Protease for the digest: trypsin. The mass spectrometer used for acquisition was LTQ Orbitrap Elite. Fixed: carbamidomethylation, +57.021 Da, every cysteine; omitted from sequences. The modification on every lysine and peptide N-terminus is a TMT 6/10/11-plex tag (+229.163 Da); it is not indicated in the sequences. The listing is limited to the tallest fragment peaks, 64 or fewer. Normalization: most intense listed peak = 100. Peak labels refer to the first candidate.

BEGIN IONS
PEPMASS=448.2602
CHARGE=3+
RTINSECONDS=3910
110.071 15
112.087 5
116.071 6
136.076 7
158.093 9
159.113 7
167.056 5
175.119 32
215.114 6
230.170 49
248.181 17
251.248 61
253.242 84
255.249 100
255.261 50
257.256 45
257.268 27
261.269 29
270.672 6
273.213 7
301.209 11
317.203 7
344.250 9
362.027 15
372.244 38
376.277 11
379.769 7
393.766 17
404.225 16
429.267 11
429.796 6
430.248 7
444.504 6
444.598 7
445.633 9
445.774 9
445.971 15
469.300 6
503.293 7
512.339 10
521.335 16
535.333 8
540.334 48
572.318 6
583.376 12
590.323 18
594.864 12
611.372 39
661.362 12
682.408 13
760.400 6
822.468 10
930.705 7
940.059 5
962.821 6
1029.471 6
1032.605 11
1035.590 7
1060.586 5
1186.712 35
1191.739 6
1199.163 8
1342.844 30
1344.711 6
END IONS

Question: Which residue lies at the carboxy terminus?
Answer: Arginine, i.e. R.

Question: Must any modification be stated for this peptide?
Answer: No, none to report.

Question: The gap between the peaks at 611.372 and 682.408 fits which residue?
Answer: Spacing 71.036 -> alanine (A), residue mass 71.037.

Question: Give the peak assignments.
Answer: 175.119 is y(1) +R, 404.225 is y(4) +ATG, 503.293 is y(5) +V, 590.323 is y(6) +S, 661.362 is y(7) +A, 301.209 is b(1) +A, 372.244 is b(2) +A, 469.300 is b(3) +P, 540.334 is b(4) +A, 611.372 is b(5) +A, 682.408 is b(6) +A, 158.093 is y(1)-NH3, 215.114 is y(2)-NH3, 572.318 is y(6)-H2O, 822.468 is b(8)-H2O, 273.213 is a(1), 344.250 is a(2), 512.339 is a(4), 583.376 is a(5), 112.087 is imm R-NH3, 230.170 is whole tag

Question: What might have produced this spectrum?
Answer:
- AAPAAAASVATGR	99%

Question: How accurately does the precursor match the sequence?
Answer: The theoretical value, m/z 448.2595, yields a relative error of +1.5 ppm.